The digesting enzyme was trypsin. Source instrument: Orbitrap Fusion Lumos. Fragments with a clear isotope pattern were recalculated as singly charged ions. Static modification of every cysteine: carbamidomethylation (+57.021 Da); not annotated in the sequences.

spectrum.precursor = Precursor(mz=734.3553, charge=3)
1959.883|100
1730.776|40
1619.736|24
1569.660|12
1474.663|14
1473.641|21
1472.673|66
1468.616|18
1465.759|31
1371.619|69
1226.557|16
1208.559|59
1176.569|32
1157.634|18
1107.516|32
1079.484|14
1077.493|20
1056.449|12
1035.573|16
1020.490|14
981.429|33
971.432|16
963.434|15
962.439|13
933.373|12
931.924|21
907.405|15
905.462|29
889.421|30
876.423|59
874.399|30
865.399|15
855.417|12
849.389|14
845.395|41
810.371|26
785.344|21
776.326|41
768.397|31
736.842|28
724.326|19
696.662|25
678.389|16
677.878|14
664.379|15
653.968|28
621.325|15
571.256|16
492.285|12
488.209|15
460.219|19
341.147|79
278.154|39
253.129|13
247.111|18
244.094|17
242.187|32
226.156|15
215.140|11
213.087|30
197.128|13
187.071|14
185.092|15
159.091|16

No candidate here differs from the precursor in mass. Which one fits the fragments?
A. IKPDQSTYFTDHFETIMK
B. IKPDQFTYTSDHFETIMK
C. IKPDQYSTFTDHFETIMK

B; IKPDQFTYTSDHFETIMK. How many b and y ions does each candidate match? 12 for A, 17 for B and 12 for C.

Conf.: 99%
Fragment annotation:
* 185.09 = int. PD-CO
* 197.13 = int. TI-H2O
* 213.09 = int. PD
* 215.14 = int. TI
* 226.16 = int. KP
* 242.19 = b2
* 244.09 = int. DQ
* 278.15 = y2
* 341.15 = int. PDQ
* 492.29 = y4
* 621.33 = y5
* 653.97 = y16^3+
* 696.66 = y17^3+
* 736.84 = y12^2+
* 768.40 = y6
* 810.37 = y13^2+
* 865.40 = y14-H2O^2+
* 874.40 = y14^2+
* 905.46 = y7
* 931.92 = y15^2+
* 971.43 = y16-H2O^2+
* 1020.49 = y8
* 1107.52 = y9
* 1208.56 = y10
* 1371.62 = y11
* 1472.67 = y12
* 1619.74 = y13
* 1730.78 = y14-NH3
* 1959.88 = y16